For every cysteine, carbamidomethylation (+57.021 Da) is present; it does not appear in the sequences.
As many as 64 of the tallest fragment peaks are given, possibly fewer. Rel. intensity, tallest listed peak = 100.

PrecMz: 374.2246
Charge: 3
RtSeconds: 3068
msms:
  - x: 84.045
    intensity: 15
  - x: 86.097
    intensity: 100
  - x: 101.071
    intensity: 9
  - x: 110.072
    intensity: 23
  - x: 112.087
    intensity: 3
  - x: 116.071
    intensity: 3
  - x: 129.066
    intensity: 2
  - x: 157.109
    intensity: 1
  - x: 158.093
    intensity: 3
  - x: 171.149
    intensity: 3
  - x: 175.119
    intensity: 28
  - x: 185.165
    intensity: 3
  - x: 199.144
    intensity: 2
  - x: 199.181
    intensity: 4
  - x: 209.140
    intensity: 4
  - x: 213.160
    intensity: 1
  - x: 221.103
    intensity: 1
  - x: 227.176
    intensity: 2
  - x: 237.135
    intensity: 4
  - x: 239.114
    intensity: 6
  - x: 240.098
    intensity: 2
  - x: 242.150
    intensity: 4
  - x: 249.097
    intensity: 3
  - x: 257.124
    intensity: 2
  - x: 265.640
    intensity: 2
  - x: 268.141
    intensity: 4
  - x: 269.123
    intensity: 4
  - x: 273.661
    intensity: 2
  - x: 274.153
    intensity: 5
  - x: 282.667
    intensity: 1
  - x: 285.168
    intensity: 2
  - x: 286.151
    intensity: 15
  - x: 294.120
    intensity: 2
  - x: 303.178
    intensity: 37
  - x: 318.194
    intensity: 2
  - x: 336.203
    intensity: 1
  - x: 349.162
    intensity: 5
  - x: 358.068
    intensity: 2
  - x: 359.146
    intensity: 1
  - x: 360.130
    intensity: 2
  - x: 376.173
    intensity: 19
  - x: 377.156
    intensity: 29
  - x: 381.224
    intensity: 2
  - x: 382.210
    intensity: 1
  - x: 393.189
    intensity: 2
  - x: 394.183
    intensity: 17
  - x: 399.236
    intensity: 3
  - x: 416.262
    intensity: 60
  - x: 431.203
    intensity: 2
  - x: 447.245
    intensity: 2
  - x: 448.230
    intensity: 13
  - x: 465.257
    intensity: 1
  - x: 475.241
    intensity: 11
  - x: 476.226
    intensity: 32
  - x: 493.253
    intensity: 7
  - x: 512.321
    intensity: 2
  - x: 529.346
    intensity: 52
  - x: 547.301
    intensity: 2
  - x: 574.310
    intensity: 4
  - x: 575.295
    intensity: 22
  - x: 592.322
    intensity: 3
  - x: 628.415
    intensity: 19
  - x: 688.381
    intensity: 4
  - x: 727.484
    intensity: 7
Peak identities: 84.045 Q-NH3 immonium; 86.097 L/I immonium; 101.071 a1; 110.072 H immonium; 112.087 R-NH3 immonium; 157.109 y1-H2O; 158.093 y1-NH3; 171.149 int VV-CO; 175.119 y1; 185.165 int VL-CO; 199.144 int VV; 199.181 int LL-CO; 209.140 int HV-CO; 213.160 int VL; 227.176 int LL; 237.135 int HV; 239.114 b2-H2O; 240.098 b2-NH3; 242.150 int LQ; 257.124 b2; 285.168 y2-H2O; 286.151 y2-NH3; 303.178 y2; 336.203 int HVV; 376.173 b3-H2O; 377.156 b3-NH3; 394.183 b3; 399.236 y3-NH3; 416.262 y3; 465.257 a4; 475.241 b4-H2O; 476.226 b4-NH3; 493.253 b4; 512.321 y4-NH3; 529.346 y4; 574.310 b5-H2O; 575.295 b5-NH3; 592.322 b5; 628.415 y5; 688.381 b6-NH3; 727.484 y6
Call: QQHVVLLQR (prob. 0.99)
Elemental formula: C49H85N17O13
Calculated monoisotopic mass: 1119.6513 Da
Error: +0.6 ppm
Cleavages seen: 7 of 8
Protein: Pentacotripeptide-repeat region of PRORP domain-containing protein (LtaPh_2904451, A0A640KL19)
Protein positions: 44-52
Organism: Leishmania tarentolae
Observed mass: 1119.652 Da
Order not fixed by the main ion series: none

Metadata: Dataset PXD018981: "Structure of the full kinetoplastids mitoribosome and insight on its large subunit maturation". Organisms in this study: Leishmania tarentolae and Trypanosoma cruzi cruzi. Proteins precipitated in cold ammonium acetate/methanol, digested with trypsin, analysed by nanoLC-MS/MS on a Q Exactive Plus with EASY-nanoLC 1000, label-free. Protease used: trypsin.